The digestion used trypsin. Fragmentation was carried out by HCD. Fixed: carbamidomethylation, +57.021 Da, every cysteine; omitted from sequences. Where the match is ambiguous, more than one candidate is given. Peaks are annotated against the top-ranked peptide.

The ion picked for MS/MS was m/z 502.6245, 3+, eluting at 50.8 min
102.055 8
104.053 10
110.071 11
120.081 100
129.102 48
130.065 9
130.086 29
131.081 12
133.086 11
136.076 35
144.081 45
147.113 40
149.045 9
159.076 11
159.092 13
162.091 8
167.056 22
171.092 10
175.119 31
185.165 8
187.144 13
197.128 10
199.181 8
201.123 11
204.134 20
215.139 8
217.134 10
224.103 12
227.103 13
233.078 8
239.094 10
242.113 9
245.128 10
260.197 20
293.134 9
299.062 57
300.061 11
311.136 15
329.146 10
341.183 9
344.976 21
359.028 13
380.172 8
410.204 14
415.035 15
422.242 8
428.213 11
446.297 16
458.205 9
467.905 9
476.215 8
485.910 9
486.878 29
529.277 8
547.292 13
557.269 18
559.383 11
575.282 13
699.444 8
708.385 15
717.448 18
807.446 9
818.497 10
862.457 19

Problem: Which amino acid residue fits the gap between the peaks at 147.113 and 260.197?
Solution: The peaks are 113.084 apart, matching leucine or isoleucine (L/I) with residue mass 113.084.

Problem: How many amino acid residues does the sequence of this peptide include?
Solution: A total of 15 residues.

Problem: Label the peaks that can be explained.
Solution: 147.113 is y(1) | 260.197 is y(2) | 446.297 is y(4) | 559.383 is y(5) | 717.448 is y(7) | 818.497 is y(8) | 245.128 is b(2) | 476.215 is b(5) | 575.282 is b(6) | 129.102 is y(1)-H2O | 130.086 is y(1)-NH3 | 215.139 is y(4)-NH3^2 | 699.444 is y(7)-H2O | 458.205 is b(5)-H2O | 557.269 is b(6)-H2O | 217.134 is a(2) | 224.103 is PSG-H2O internal | 242.113 is PSG internal | 329.146 is PSGS internal | 428.213 is PSGSV internal | 120.081 is immonium F

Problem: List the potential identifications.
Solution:
  FPSGSVLTGTLSVLK: 99%

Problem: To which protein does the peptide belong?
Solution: Tubulin-specific chaperone E (TBCE, Q15813), residues 193 to 207.